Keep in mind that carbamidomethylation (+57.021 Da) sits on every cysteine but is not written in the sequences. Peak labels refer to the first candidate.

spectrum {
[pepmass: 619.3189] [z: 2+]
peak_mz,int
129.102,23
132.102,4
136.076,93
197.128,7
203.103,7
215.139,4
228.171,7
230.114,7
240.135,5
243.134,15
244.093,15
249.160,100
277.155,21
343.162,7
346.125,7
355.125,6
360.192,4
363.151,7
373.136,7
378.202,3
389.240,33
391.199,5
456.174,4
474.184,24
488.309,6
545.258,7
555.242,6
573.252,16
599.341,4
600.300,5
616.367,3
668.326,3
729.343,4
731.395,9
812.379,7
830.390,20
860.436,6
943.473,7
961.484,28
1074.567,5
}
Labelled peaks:
* 132.102 = y1
* 389.240 = y3
* 488.309 = y4
* 616.367 = y5
* 731.395 = y6
* 860.436 = y7
* 961.484 = y8
* 1074.567 = y9
* 277.155 = b2
* 378.202 = b3
* 243.134 = y2-H2O
* 599.341 = y5-NH3
* 943.473 = y8-H2O
* 360.192 = b3-H2O
* 545.258 = b9-NH3^2+
* 249.160 = a2
* 197.128 = int(LT-H2O)
* 215.139 = int(LT)
* 228.171 = int(VK)
* 244.093 = int(DQ)
* 343.162 = int(DQV)
* 346.125 = int(TED)
* 355.125 = int(EDQ-H2O)
* 373.136 = int(EDQ)
* 474.184 = int(TEDQ)
* 136.076 = imm(Y)
Hits:
- YLTEDQVKEL [0.99]
PTMs: none; Chemical formula: C55H88N12O20; Calculated mass: 1236.6238 Da; Cleavages seen: 8 of 9; From protein: Splicing factor U2AF 65 kDa subunit (uaf-1, P90978); Location: 301-310; Specificity: one end was not made by the enzyme

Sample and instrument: The sample was taken from Caenorhabditis elegans. Recorded for this sample: strain: syp-4::ha(ie29); gfp::cosa-1(meIs8); genotype: HA-tagged SYP-4, GFP-tagged COSA-1; material: meiotic nuclei from germline; time: young adult (48 hours after L1); medium: peptone-enriched nematode growth medium with E. coli OP50; treatment: bait: anti-HA antibody (SYP-4::HA); extract: anti-HA immunoprecipitation, in-gel digestion. Digest: chymotrypsin.